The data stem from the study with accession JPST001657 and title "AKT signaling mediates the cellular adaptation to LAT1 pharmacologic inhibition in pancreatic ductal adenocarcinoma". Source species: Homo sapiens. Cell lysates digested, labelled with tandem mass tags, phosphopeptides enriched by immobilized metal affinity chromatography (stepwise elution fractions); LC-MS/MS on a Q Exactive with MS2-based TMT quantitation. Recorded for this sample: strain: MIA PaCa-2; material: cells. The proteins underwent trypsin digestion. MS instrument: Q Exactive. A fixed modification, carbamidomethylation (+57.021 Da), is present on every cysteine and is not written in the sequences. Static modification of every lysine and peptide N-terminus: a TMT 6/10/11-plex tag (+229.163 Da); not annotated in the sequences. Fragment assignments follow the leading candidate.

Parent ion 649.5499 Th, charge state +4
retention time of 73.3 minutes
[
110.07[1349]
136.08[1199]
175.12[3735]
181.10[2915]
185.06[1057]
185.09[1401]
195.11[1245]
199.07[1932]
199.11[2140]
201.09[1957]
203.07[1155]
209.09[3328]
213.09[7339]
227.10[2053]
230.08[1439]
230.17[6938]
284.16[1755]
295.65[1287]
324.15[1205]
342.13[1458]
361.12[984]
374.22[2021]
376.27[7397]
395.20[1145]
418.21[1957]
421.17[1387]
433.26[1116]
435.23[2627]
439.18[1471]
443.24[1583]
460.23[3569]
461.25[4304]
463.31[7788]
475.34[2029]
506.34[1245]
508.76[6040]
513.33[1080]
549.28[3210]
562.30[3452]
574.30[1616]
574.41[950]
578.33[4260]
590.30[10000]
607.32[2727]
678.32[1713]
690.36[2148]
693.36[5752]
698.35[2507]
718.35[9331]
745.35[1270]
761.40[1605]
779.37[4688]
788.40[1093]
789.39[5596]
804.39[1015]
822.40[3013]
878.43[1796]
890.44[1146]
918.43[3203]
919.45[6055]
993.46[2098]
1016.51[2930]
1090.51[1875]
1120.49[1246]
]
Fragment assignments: internal SD-H2O = 185.06, internal PP = 195.11, internal PE-CO = 199.11, internal AE = 201.09, internal SD = 203.07, internal PE-H2O = 209.09, internal PE = 227.10, internal DN = 230.08, cleaved tag = 230.17, internal PPE = 324.15, internal PED = 342.13, internal DNM = 361.12, b2 = 374.22, y1 = 376.27, a3 = 433.26, internal PPED = 439.18, b3-H2O = 443.24, y6(2+) = 460.23, b3 = 461.25, y2 = 463.31, y7(2+) = 508.76, a4 = 562.30, y3 = 578.33, b4 = 590.30, a5 = 690.36, y4 = 693.36, b5 = 718.35, a6 = 761.40, b6 = 789.39, y5-H2O = 804.39, y5 = 822.40, a7 = 890.44, b7 = 918.43, y6 = 919.45, y7 = 1016.51, b9 = 1120.49
Rank 1: GSSEQAESDNMDVPPEDDSK (99%)
Share of listed intensity explained: 67%
Bonds covered: 14 of 19
Protein match: Interleukin enhancer-binding factor 3 (ILF3, Q12906)
Position in protein: 55-74
Species: Homo sapiens
Measured neutral mass: 2594.170 Da
Residues the ladder does not order: G1-S2, S8-D9, N10-V13